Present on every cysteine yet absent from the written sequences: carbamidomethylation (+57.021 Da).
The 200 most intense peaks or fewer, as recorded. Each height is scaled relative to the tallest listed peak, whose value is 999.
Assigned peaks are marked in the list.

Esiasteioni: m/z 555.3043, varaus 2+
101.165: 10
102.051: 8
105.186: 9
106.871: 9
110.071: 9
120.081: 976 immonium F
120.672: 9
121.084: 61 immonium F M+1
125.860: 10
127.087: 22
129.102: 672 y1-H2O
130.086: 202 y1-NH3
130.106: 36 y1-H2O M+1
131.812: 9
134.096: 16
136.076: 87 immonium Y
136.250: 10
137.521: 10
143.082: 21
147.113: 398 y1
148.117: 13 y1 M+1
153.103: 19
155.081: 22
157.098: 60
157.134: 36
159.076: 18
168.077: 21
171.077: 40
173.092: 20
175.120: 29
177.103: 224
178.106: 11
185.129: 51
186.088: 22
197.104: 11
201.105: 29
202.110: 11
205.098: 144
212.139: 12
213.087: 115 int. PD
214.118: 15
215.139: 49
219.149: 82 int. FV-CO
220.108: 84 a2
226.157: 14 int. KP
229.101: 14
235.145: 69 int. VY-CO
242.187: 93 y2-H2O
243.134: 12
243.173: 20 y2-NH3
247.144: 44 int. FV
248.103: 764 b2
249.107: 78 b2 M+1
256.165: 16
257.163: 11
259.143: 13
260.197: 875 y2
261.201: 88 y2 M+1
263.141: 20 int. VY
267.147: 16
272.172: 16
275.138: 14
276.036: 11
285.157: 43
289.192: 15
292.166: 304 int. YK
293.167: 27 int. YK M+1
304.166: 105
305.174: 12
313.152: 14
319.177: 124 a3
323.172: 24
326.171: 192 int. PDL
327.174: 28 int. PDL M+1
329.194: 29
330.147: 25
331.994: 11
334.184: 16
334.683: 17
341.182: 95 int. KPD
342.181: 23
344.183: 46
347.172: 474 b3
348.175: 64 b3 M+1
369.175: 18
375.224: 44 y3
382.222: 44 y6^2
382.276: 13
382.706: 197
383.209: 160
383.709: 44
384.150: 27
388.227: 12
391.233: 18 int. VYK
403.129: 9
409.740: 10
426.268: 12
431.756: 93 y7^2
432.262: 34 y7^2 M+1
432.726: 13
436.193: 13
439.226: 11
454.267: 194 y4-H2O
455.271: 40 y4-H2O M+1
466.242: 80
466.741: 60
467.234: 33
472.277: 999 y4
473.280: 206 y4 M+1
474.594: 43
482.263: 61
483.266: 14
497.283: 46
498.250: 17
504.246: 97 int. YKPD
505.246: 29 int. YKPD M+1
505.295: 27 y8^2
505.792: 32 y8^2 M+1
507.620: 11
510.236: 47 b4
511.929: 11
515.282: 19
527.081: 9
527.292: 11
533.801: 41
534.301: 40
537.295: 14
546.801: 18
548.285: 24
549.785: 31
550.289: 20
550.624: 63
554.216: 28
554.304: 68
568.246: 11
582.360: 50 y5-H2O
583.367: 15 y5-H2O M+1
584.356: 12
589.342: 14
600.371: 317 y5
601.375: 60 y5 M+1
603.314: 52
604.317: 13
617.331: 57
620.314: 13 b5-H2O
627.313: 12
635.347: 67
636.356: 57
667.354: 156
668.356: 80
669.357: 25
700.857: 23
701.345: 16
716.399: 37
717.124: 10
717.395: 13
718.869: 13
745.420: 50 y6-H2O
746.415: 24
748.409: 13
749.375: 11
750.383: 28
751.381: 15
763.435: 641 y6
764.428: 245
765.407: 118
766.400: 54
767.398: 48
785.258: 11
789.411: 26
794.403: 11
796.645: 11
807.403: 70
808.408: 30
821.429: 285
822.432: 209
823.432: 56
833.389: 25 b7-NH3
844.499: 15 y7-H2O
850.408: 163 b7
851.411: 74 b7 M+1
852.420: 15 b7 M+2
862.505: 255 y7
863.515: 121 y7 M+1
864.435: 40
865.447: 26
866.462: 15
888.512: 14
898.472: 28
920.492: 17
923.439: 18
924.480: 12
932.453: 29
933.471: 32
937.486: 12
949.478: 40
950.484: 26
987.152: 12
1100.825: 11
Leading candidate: [Carbamyl]-GFVYKPDLK
Probability: 90%
Chemical formula: C53H80N12O14
Monoisotopic mass: 1108.5917 Da
Backbone bonds with an ion: 8 of 8
Protein match: Fibrillin-1 (Fbn1, Q61554)
Location: 797-805
Organism: Mus musculus

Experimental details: The sample was taken from Mus musculus. The study compares the protein composition of extracellular matrices deposited in vitro by neonatal mouse dermal fibroblasts from wild-type, Spag17 heterozygous and Spag17 knockout mice. Cell-derived matrices were decellularized and analysed by label-free LC-MS/MS proteomics. Recorded for this sample: material: extracellular matrix deposited by neonatal dermal fibroblasts; genotype: wild type; extract: decellularized matrix, urea solubilized, deglycosylated, Lys-C/trypsin digest. Proteins were proteolysed with trypsin. Instrument used: LTQ Orbitrap Velos.